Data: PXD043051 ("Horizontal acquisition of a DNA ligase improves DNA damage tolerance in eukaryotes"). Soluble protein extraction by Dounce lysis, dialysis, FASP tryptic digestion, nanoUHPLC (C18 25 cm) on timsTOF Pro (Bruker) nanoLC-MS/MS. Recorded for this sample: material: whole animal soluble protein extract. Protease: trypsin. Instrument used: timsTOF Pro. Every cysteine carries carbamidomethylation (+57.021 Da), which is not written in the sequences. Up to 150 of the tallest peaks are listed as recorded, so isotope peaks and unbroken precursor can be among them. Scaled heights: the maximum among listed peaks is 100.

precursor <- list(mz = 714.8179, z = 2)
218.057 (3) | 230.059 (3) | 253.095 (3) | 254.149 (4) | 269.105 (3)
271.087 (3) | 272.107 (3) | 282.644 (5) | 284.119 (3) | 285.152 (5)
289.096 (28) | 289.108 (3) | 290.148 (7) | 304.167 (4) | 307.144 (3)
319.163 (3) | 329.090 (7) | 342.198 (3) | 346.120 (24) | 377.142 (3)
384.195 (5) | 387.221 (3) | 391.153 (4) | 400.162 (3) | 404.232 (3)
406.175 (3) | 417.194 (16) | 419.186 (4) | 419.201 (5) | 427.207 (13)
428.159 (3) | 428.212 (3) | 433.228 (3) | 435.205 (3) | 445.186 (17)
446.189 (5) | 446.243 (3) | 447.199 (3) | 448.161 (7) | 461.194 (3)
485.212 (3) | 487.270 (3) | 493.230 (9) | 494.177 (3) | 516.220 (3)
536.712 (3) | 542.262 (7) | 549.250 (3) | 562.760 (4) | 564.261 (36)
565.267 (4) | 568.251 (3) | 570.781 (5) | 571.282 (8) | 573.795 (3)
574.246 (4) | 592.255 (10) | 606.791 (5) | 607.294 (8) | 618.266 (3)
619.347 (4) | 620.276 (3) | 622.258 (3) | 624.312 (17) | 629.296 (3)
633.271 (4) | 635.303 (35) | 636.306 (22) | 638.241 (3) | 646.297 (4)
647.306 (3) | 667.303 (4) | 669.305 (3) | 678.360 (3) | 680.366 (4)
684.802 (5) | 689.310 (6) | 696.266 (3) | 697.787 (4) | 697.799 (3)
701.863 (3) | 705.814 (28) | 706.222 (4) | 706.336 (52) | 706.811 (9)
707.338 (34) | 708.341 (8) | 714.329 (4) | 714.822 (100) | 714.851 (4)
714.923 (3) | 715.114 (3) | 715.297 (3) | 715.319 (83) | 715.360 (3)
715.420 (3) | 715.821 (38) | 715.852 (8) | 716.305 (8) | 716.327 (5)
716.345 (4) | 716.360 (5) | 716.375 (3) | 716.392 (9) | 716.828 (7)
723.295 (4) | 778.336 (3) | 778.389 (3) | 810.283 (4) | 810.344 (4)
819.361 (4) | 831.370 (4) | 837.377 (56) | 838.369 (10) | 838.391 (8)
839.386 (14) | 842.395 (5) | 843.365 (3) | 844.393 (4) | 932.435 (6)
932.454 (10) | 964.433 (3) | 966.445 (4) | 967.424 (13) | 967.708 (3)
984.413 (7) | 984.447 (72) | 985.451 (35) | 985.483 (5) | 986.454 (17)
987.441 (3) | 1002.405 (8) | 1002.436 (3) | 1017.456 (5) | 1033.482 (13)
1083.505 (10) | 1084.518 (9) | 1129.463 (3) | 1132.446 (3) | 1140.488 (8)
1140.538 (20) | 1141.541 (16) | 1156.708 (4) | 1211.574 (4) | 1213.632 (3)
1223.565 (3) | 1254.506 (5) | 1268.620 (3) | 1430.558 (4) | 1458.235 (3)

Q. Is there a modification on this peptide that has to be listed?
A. No, there is none to report.

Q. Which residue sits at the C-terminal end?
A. That is arginine (R).

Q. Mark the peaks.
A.
218.057  b2
253.095  HD internal
271.087  b3-H2O
289.096  b3
290.148  y2
304.167  GVF internal
346.120  b4
417.194  a5
419.186  y7++
427.207  y3
428.212  y3 M+1
435.205  GVFM internal
445.186  b5
446.189  b5 M+1
542.262  y9++
564.261  y4
565.267  y4 M+1
570.781  y10++
574.246  b6-H2O
592.255  b6
618.266  y5-NH3
635.303  y5
636.306  y5 M+1
689.310  y6-NH3
705.814  parent-H2O++
706.336  y6
707.338  y6 M+1
708.341  y6 M+2
714.822  parent++
723.295  b7
819.361  y7-H2O
837.377  y7
966.445  y8-H2O
967.424  y8-NH3
984.413  b10-H2O
984.447  y8
985.451  y8 M+1
986.454  y8 M+2
1002.436  b10
1083.505  y9
1084.518  y9 M+1
1140.538  y10
1141.541  y10 M+1
1211.574  y11
1254.506  b12
1268.620  y12

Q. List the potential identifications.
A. CGAGVFMAAHHDR, 99%

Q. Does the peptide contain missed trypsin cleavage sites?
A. No.

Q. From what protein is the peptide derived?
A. Ubiquitin-like domain-containing protein (EDS130_LOCUS23479, A0A816HNG2, Adineta ricciae), residues 126 to 138 (not unique: other genes encoding it, 7).

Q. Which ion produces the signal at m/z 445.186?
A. m/z 445.186 is identified as b5, representing the first 5 residues (CGAGV), charge 1+.

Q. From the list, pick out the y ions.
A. y2, y3, y4, y5, y6, y7, y8, y9, y10, y11 and y12.